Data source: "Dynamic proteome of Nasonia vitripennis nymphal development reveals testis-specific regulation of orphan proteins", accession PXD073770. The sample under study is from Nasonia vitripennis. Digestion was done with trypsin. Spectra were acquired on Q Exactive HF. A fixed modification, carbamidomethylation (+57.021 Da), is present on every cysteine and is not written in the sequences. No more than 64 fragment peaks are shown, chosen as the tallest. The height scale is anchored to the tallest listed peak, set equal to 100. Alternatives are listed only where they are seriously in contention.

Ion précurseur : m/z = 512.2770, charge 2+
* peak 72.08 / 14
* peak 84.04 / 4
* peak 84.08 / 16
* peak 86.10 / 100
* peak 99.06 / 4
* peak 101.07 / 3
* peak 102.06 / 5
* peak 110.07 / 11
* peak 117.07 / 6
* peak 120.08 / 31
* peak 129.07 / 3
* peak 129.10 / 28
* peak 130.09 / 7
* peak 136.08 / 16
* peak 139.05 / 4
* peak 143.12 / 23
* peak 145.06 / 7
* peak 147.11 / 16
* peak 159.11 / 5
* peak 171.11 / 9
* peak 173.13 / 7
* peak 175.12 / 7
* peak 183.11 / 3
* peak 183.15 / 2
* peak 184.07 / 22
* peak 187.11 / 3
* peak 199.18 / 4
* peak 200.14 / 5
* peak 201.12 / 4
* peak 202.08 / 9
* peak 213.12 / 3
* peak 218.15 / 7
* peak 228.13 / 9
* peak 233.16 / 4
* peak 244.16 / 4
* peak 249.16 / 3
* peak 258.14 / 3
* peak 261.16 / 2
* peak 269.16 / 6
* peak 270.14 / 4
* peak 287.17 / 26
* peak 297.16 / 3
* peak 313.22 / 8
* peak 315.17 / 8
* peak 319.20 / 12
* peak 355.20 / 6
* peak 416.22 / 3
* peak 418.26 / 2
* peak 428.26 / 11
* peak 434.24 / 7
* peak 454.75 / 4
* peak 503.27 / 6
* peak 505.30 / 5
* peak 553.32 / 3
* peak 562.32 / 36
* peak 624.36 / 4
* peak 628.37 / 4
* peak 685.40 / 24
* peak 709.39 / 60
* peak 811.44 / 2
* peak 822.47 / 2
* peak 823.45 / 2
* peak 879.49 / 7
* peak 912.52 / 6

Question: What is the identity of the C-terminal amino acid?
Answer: K = lysine.

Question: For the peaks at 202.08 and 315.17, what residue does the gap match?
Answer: Subtraction gives 113.09, which matches the residue mass of leucine or isoleucine (L/I) (113.08).

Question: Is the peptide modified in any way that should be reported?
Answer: No modifications to list.

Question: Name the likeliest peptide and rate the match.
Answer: GSGLFGSVTAK - 0.99

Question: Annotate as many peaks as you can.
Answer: 72.08 is V immonium; 84.08 is K-NH3 immonium; 86.10 is L/I immonium; 117.07 is a2; 120.08 is F immonium; 129.10 is y1-H2O; 130.09 is y1-NH3; 143.12 is internal-GL-CO; 145.06 is b2; 147.11 is y1; 159.11 is internal-SV-CO; 171.11 is internal-GL; 184.07 is b3-H2O; 187.11 is internal-SV; 200.14 is y2-H2O; 201.12 is y2-NH3; 202.08 is b3; 218.15 is y2; 233.16 is internal-LF-CO; 258.14 is internal-SGL; 261.16 is internal-LF; 287.17 is a4; 297.16 is b4-H2O; 315.17 is b4; 319.20 is y3; 355.20 is y7 2+; 418.26 is y4; 503.27 is precursor-H2O 2+; 505.30 is y5; 562.32 is y6; 709.39 is y7; 822.47 is y8; 879.49 is y9

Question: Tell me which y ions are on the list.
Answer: y1, y2, y3, y4, y5, y6, y7, y8 and y9.

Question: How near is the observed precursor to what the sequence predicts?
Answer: Theoretical m/z = 512.2771, thus error = -0.2 ppm.

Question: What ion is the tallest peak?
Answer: The identity of the m/z 86.10 peak is L/I immonium: the immonium ion of leucine or isoleucine.

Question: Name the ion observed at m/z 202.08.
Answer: The identity of the m/z 202.08 peak is b3: the first 3 residues (GSG), charge 1+.